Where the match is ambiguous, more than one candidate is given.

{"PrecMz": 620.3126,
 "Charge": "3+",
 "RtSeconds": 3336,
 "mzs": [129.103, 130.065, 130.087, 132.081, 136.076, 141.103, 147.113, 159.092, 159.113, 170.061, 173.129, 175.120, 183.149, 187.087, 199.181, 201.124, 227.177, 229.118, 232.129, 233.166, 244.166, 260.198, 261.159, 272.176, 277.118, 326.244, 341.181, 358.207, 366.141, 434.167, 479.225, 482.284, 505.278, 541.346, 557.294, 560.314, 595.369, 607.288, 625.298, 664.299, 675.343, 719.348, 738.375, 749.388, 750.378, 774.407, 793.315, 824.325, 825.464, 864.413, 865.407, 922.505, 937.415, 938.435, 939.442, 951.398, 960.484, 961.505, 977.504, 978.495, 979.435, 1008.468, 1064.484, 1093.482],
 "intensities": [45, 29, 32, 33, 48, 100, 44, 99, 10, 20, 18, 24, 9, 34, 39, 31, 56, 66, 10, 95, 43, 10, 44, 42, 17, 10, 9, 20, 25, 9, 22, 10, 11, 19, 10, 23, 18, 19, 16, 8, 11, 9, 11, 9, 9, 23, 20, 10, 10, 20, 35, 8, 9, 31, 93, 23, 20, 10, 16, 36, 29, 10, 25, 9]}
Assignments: 129.103: y1-H2O; 130.087: y1-NH3; 136.076: Imm-Y; 147.113: y1; 261.159: y2; 366.141: b3; 479.225: b4; 607.288: b5; 625.298: y5; 664.299: b6; 738.375: y6; 824.325: b7; 922.505: y8; 937.415: b8; 1008.468: b9
Assignment: (+27.99)-AHEIQGC(+57.02)LALLNSYNK
P(correct): 90%
Modified residues: formylation on the N-terminus and carbamidomethylation on C7 | Elemental formula: C80H127N23O26S | Precursor mass error: +6.3 ppm | Matched intensity: 21% | Bonds covered: 11 of 15 | Protein's organism: Sordaria macrospora | Measured neutral mass: 1857.916 Da

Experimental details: The specimen is from Sordaria macrospora. The sample: genotype: wild type; medium: SWG medium. Protease for the digest: trypsin. Spectra from Q Exactive HF, fragmentation method HCD.